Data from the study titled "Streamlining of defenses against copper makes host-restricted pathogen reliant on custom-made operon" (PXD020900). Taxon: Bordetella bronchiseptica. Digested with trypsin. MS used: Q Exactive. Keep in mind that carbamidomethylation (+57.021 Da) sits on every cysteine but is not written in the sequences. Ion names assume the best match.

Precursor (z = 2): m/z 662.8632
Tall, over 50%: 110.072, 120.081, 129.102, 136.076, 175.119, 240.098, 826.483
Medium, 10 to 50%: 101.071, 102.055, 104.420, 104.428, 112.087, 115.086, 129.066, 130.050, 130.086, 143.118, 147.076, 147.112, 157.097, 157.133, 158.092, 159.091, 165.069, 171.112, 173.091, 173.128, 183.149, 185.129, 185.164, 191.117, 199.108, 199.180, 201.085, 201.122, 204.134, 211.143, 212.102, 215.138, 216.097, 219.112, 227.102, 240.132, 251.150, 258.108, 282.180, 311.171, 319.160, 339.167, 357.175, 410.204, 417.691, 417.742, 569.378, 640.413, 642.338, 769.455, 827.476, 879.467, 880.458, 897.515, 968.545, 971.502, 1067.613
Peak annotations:
175.12  y1
240.10  b2-H2O
826.48  y8
258.11  b2
897.52  y9
101.07  Q immonium
968.55  y10
339.17  b3-H2O
102.06  a1
640.41  y6
1067.61  y11
112.09  R-NH3 immonium
158.09  y1-NH3
569.38  y5
769.46  y7
357.18  b3
282.18  internal-APL
410.20  b4-H2O
Peptide: EQVAAGEAPLALR - secure
Calculated monoisotopic mass: 1323.7147 Da; Matched intensity: 36%; Protein's organism: Bordetella bronchiseptica; Observed mass: 1323.712 Da